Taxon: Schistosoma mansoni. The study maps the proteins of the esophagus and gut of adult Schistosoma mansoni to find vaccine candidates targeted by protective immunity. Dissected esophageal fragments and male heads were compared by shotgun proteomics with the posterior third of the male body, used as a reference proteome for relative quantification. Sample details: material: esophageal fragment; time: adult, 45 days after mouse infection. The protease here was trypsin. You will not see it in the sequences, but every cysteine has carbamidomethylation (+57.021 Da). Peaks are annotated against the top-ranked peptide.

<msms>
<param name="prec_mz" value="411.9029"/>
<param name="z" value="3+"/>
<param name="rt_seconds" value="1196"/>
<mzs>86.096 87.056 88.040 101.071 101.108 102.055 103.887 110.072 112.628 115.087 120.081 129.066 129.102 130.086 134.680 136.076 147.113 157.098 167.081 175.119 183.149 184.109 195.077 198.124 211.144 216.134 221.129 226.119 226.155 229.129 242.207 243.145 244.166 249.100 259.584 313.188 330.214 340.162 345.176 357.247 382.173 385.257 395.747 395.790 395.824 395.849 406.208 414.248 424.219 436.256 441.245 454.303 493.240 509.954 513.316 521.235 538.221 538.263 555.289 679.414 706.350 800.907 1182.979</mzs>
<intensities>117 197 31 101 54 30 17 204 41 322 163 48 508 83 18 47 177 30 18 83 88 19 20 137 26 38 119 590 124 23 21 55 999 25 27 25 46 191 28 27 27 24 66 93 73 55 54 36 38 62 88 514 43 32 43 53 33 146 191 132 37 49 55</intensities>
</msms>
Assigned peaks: 86.10 [imm. L/I], 87.06 [imm. N], 101.07 [imm. Q], 101.11 [a1], 129.10 [y1-H2O], 130.09 [y1-NH3], 147.11 [y1], 157.10 [b3 2+], 183.15 [internal-PL-CO], 198.12 [b2-H2O], 211.14 [internal-PL], 216.13 [b2], 221.13 [b4 2+], 226.12 [internal-PQ], 226.16 [y2-H2O], 244.17 [y2], 313.19 [b3], 340.16 [internal-PQN], 357.25 [y3], 424.22 [b4-NH3], 436.26 [internal-PQPL], 441.25 [b4], 454.30 [y4], 538.26 [b5-NH3], 555.29 [b5], 679.41 [y6]
Candidate sequences: {"KSPQNPQPLPK": "99%"}
PTMs: none
Calculated mass: 1232.6877 Da
Matched intensity: 70%
Backbone bonds with an ion: 8 of 10
Protein: Putative transforming acidic coiled-coil containing protein 1/2 (A0A3Q0KF23)
Organism: Schistosoma mansoni
Measured neutral mass: 1232.687 Da
Residues the ladder does not order: K1-S2, P6-Q7